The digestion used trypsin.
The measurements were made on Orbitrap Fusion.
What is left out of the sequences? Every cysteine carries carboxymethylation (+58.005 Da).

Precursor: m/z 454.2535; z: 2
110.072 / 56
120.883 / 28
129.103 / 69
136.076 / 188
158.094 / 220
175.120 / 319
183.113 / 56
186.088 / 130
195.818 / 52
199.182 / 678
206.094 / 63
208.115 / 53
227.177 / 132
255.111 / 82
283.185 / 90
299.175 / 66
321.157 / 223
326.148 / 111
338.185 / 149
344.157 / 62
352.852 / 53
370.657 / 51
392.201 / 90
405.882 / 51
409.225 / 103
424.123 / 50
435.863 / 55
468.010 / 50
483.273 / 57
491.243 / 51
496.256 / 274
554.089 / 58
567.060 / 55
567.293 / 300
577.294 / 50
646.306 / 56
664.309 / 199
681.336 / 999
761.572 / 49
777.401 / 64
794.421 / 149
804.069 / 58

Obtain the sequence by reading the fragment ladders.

The precursor at m/z 454.2535 with charge 2+ has a neutral mass of 906.492 Da.

Take water plus a proton (19.018) as the start and read the y series from the C-terminus:
y1 175.120: +156.102 = R
y2 338.185: +163.065 = Y
y3 409.225: +71.040 = A
y4 496.256: +87.031 = S
y5 567.293: +71.037 = A
y6 681.336: +114.043 = N
y7 794.421: +113.085 = L/I
The whole peptide (MH+) lies 113.08 above the last y ion, matching L/I

Match: LLNASAYR, calculated mass 906.492 Da. The steps do not tell L from I, so the letters chosen there are not shown by the ladders.

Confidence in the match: 0.99
Marked peaks: 175.120 is y1; 338.185 is y2; 409.225 is y3; 496.256 is y4; 567.293 is y5; 681.336 is y6; 794.421 is y7; 227.177 is b2; 158.094 is y1-NH3; 321.157 is y2-NH3; 664.309 is y6-NH3; 777.401 is y7-NH3; 199.182 is a2; 186.088 is internal NA; 299.175 is internal LNA; 344.157 is internal NASA; 136.076 is immonium Y